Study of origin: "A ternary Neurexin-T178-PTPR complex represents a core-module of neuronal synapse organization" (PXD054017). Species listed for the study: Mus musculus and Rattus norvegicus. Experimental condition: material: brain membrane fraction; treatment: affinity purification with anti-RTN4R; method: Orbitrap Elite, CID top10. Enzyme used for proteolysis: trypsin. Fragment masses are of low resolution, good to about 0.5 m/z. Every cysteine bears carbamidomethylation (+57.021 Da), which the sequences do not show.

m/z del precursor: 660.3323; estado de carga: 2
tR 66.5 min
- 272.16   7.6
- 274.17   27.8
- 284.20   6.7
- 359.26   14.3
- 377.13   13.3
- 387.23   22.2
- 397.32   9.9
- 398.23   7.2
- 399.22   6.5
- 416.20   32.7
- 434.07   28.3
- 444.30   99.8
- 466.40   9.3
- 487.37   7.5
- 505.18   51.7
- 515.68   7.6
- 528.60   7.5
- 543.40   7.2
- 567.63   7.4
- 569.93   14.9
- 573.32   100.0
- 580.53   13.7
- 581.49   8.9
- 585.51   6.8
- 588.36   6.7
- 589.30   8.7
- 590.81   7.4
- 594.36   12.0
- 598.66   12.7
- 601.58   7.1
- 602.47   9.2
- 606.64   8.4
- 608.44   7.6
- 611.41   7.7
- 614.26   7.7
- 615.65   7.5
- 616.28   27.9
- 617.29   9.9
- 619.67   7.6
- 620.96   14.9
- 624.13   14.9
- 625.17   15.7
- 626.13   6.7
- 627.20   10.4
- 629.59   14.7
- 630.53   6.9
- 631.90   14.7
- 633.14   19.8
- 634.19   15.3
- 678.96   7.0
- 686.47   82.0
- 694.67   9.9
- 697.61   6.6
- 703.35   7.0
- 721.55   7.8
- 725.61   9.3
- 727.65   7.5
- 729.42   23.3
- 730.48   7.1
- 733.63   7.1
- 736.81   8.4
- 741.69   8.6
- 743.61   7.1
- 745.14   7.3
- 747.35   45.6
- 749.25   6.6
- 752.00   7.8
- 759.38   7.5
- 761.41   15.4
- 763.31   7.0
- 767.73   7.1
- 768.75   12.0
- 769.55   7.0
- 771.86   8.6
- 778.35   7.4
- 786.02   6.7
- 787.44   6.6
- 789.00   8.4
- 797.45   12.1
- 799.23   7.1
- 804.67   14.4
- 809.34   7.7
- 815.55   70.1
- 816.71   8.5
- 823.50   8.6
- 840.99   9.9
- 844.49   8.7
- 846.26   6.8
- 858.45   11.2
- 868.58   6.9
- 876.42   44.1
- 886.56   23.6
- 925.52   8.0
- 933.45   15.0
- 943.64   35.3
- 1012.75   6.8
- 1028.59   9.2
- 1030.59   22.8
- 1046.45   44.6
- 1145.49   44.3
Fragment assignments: b2-H2O = 272.16, y2 = 274.17, b3 = 377.13, y3 = 387.23, b4-H2O = 416.20, b4 = 434.07, y4 = 444.30, b5 = 505.18, y5 = 573.32, y11^2+ = 589.30, b6-H2O = 616.28, b6-H2O isotope = 617.29, y6 = 686.47, b7-H2O = 729.42, b7-H2O isotope = 730.48, b7 = 747.35, y7-H2O = 797.45, y7 = 815.55, y7 isotope = 816.71, b8-H2O = 858.45, y8-H2O = 868.58, b8 = 876.42, y8 = 886.56, y9-H2O = 925.52, b9 = 933.45, y9 = 943.64, y10 = 1030.59, b10 = 1046.45, b11 = 1145.49
First choice: (fo)-NFSGAELEGLVR (confidence 90%)
Mods: formylation on the N-terminus; Molecular formula: C57H90N16O20; Precursor mass error: -1.3 ppm; Matched intensity: 59%; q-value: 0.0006; Measured neutral mass: 1318.650 Da